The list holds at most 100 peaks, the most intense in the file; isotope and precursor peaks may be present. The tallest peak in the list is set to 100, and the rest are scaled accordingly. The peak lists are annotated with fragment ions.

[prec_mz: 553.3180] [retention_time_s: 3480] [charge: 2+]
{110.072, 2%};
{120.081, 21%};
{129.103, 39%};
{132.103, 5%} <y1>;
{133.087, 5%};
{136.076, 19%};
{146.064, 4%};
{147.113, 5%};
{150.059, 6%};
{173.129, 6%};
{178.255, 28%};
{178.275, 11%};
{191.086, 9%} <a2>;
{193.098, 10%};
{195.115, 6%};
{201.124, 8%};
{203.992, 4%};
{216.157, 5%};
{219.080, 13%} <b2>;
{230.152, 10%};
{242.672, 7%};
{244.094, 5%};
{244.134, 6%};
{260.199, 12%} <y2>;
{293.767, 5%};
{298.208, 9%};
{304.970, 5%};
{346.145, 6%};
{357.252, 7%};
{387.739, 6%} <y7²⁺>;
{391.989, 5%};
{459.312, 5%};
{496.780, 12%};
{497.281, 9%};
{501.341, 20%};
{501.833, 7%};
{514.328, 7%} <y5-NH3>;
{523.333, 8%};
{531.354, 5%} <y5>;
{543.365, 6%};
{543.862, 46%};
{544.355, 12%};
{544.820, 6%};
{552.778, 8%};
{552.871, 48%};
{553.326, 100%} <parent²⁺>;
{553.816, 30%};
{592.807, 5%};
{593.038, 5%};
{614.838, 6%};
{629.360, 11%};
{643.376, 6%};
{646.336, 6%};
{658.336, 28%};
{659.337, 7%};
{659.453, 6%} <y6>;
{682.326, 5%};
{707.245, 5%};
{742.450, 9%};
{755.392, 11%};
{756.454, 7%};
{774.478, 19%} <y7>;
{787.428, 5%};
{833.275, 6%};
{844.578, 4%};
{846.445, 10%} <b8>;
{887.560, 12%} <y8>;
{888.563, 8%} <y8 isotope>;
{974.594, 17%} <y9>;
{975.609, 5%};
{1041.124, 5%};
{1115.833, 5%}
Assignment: MSIDKAVTKL
Confidence in the match: 99%
Runners-up: none found
Molecular formula: C48H88N12O15S; Theoretical neutral mass: 1104.6213 Da; Matched intensity: 28%; Bond coverage: 7 of 9; Organism: Homo sapiens

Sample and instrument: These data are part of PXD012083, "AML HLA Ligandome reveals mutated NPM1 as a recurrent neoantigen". The biological source of the sample is Homo sapiens. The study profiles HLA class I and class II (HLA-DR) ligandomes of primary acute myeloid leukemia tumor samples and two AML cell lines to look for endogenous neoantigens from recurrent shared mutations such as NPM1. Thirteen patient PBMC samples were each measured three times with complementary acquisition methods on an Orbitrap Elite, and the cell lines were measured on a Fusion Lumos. Sample conditions: clinical group: acute myeloid leukemia; extract: HLA-bound peptides (immunoprecipitation). The samples were not digested with a protease. The experiment used HCD for fragmentation.